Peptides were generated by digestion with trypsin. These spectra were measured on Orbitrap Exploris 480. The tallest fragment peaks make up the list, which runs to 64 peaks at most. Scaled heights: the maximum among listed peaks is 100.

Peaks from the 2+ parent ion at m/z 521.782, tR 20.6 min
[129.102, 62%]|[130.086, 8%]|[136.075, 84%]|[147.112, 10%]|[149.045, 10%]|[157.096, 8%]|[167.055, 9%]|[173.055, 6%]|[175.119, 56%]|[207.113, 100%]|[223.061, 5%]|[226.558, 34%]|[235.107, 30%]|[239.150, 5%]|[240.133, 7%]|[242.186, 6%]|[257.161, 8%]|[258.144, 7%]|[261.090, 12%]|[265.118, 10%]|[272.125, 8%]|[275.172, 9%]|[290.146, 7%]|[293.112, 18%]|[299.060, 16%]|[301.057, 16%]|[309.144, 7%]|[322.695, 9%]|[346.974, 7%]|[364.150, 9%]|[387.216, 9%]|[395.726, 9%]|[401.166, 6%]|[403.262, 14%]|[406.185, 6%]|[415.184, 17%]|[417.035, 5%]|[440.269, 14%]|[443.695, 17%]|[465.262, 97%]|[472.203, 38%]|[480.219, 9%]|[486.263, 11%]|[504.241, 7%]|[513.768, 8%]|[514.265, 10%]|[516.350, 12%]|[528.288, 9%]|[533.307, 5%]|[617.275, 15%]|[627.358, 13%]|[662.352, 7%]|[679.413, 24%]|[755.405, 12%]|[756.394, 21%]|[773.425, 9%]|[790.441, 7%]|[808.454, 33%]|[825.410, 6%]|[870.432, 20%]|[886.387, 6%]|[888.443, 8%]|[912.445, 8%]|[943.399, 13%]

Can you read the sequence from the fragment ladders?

With a charge of 2+, the precursor at m/z 521.782 amounts to 1041.549 Da as a neutral molecule.

From the C-terminus, the y series, with water plus one proton (19.018) as its origin:
y1 147.112: +128.094 = K
y2 275.172: +128.060 = Q
y3 403.262: +128.090 = K
y4 516.350: +113.088 = L/I
y5 679.413: +163.063 = Y
y6 808.454: +129.041 = E
Interval from the last y ion to the full peptide (MH+): 234.10 = a gap (could be A + Y, or F + S, or H + P, in either order)

Here is the b series, read from the N-terminus and starting from a proton (1.007):
b2 235.107: +234.100 = a gap (could be A + Y, or F + S, or H + P, in either order)
b3 364.150: +129.043 = E

Partial sequence: [234.100]EYLKQK. Mass does not tell L from I, so L stands for either.

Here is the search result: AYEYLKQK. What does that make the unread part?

234.100 = AY (calculated 234.100)
Peptide mass: 1041.549 Da (calculated).

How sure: almost certain, 99%
Identified fragments: 207.113 a2; 136.075 Y immonium; 129.102 y1-H2O; 808.454 y6; 235.107 b2; 679.413 y5; 403.262 y3; 516.350 y4; 486.263 y7++; 147.112 y1; 395.726 y6-H2O++; 364.150 b3; 275.172 y2; 257.161 y2-H2O; 130.086 y1-NH3; 790.441 y6-H2O; 258.144 y2-NH3; 533.307 int YLKQ
Likely interfering peptide: DGVEVVRDR [z=2] - 173.055 b2; 175.119 y1; 272.125 b3; 290.146 y2; 401.166 b4; 755.405 b7; 773.425 y6; 870.432 b8